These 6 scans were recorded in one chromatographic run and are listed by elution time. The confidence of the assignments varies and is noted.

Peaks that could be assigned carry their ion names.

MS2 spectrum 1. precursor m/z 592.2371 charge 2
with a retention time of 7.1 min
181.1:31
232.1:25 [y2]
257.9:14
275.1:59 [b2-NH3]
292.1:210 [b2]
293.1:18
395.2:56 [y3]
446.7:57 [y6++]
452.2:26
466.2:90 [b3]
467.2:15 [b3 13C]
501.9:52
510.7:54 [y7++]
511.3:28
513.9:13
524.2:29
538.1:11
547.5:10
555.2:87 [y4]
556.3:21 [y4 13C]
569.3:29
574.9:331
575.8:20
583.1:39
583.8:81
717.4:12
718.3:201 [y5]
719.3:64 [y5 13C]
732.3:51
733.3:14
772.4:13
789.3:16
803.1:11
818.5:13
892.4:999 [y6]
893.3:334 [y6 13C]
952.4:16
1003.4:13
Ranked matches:
1. YQC[Propionamide]YC[Carbamidomethyl]YGR: fairly confident, 90%
Bonds covered: 6 of 7

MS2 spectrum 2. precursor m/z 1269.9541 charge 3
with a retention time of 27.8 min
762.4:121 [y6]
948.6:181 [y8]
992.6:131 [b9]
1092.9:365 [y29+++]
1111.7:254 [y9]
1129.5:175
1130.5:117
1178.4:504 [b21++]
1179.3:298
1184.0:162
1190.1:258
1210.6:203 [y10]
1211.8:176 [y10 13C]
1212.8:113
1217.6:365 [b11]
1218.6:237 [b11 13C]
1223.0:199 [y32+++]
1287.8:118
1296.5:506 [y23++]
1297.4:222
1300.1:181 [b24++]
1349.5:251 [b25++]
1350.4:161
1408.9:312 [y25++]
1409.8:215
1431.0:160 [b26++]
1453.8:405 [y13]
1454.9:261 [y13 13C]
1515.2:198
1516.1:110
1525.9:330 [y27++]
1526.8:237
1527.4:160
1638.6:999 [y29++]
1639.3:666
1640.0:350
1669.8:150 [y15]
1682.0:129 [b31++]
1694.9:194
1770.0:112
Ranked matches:
1. AAVYQPQPHPQPPPYGHC[Propionamide]VTDSGVVYSVGMQWLK: doubtful, 35%

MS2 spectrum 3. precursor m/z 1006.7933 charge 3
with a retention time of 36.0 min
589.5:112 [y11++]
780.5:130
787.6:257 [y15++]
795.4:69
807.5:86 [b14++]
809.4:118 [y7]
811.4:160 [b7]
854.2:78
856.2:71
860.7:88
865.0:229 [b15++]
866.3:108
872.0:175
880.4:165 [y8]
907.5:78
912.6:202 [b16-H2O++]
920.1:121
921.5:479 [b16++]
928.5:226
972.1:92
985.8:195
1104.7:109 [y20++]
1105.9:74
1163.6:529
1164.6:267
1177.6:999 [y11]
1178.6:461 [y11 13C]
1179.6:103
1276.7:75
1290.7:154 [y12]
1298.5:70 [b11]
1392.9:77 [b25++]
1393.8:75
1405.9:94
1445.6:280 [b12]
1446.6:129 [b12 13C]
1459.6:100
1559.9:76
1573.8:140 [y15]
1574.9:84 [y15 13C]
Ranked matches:
1. SHC[Carbamidomethyl]IAE[Methyl]VENDEM[Oxidation]PADLPSLAADFVE[Methyl]SK: doubtful, 20%
2. SHC[Carbamidomethyl]IAE[Methyl]VENDEM[Oxidation]PADLPSLAAD[Methyl]FVESK: doubtful, 10%

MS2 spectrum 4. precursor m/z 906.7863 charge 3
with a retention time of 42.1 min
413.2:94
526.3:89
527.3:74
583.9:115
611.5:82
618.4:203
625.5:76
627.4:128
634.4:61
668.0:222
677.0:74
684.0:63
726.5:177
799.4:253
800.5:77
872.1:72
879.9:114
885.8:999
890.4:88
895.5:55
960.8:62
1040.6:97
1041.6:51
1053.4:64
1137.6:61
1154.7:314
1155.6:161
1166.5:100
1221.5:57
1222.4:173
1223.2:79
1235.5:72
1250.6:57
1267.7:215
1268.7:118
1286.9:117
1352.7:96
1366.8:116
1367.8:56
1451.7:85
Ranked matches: no reliable match

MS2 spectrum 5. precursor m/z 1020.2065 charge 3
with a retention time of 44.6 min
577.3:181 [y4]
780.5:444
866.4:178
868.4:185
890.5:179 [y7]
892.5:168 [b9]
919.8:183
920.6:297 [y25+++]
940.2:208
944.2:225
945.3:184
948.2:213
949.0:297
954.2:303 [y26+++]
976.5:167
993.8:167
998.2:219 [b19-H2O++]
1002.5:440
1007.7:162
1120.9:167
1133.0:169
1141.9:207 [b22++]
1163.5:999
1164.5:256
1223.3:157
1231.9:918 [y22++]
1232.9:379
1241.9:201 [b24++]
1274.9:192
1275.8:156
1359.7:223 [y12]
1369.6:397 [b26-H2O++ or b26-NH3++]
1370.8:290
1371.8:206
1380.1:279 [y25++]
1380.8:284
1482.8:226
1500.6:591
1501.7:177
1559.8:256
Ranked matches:
1. VVTPLSPPTNLH[Oxidation]LEANPDTGVLTVSWER: doubtful, 15%
2. VVTPLSPP[Oxidation]TNLHLEANPDTGVLTVSWER: doubtful, 10%
3. VVTPLSP[Oxidation]PTNLHLEANPDTGVLTVSWER: doubtful, 10%

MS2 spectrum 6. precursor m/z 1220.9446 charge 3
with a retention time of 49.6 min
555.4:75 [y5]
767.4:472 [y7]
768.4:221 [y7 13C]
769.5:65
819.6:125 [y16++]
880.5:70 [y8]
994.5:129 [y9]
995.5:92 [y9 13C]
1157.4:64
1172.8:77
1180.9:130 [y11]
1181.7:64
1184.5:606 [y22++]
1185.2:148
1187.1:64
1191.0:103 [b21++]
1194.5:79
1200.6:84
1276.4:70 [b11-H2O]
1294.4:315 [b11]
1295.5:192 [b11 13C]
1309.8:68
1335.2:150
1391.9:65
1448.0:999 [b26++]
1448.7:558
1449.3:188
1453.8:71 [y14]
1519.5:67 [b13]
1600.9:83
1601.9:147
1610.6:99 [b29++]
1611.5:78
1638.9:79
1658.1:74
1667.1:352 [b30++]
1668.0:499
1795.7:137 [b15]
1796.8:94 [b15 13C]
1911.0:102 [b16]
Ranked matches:
1. VEYELSE[Methyl]EGDEPQYLDLPSTATSVNIPDLLPGR: doubtful, 5%
2. VEYE[Methyl]LSEEGDEPQYLDLPSTATSVNIPDLLPGR: doubtful, 5%
3. VEYELSEE[Methyl]GDEPQYLDLPSTATSVNIPDLLPGR: doubtful, 5%
4. VEYELSEEGDE[Methyl]PQYLDLPSTATSVNIPDLLPGR: doubtful, 5%

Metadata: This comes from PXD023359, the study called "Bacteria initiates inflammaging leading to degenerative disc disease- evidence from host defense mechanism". Sampled organism(s): Homo sapiens. Pulverised disc tissue was extracted with RIPA then 2% SDS buffer, precipitated, separated by SDS-PAGE and cut into gel bands, digested in-gel with trypsin, cleaned on C18, and analysed by LC-MS/MS on an LTQ Orbitrap Velos. Sample details: clinical group: herniated disc. The proteins underwent trypsin digestion. Measured on LTQ Orbitrap Velos (CID). Fragment m/z values are accurate only to about 0.5.